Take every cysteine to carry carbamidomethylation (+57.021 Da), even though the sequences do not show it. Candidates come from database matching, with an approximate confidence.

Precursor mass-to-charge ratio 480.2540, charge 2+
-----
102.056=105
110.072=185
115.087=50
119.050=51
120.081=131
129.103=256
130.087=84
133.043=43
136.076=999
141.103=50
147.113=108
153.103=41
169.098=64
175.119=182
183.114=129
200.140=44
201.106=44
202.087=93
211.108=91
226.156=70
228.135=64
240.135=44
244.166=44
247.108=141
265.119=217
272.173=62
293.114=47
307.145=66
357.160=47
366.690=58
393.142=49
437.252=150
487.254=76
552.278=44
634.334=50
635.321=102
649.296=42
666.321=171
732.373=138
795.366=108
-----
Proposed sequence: LNPMQQTK 90%
Mass error: +3.0 ppm
Explained intensity: 23%
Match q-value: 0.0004
Taxon: Neurospora crassa
Order not fixed by the main ion series: L1-N2, M4-T7
Fragment annotation: 147.113: y1 +K | 635.321: y5 | 732.373: y6 +P | 366.690: y6++ | 228.135: b2 +LN | 129.103: y1-H2O | 130.087: y1-NH3 | 487.254: y4-NH3 | 211.108: b2-NH3 | 200.140: a2

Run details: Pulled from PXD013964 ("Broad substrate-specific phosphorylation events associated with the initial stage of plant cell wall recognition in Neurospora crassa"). The sample was taken from Neurospora crassa. Conditions of this sample: strain: FGSC 2489; genotype: wild type; medium: Vogel's salts, pre-grown on 2% sucrose; treatment: cellobiose; dose: 0.5%; time: 2 minute. Digest: trypsin. Mass spectrometer: Q Exactive.